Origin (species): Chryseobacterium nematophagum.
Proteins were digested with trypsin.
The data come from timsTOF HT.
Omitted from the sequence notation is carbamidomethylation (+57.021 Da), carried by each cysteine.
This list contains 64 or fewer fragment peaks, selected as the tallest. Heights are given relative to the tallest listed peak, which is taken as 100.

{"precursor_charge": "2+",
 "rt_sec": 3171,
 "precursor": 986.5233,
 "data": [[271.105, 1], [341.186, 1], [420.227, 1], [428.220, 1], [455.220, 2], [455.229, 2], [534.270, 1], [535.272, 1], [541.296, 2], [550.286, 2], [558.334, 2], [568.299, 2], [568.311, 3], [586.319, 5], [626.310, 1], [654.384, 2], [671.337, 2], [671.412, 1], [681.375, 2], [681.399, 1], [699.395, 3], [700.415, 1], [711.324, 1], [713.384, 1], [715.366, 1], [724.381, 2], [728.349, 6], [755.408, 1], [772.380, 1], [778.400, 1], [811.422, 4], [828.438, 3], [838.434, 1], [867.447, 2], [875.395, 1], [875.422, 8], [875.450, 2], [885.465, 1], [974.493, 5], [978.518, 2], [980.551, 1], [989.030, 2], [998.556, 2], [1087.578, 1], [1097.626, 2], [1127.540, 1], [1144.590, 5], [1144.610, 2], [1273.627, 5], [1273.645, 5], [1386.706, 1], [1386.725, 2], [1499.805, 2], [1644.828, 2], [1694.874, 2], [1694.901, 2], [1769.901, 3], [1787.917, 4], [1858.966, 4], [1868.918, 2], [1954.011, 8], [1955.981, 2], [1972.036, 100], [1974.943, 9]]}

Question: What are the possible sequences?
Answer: LASNSLLEGLVFGHNAAMK, 99%

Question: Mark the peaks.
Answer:
420.227 y4
534.270 y5
671.337 y6
728.349 y7
875.422 y8
974.493 y9
1087.578 y10
1144.590 y11
1273.645 y12
1386.725 y13
1499.805 y14
1787.917 y17
1858.966 y18
586.319 b6
699.395 b7
828.438 b8
885.465 b9
998.556 b10
1097.626 b11
1694.874 b17
711.324 y7-NH3
1769.901 y17-H2O
455.229 b5-H2O
568.311 b6-H2O
681.399 b7-H2O
811.422 b8-NH3
867.447 b9-H2O
980.551 b10-H2O
671.412 a7
1972.036 prec

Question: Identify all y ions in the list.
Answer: y4, y5, y6, y7, y8, y9, y10, y11, y12, y13, y14, y17 and y18.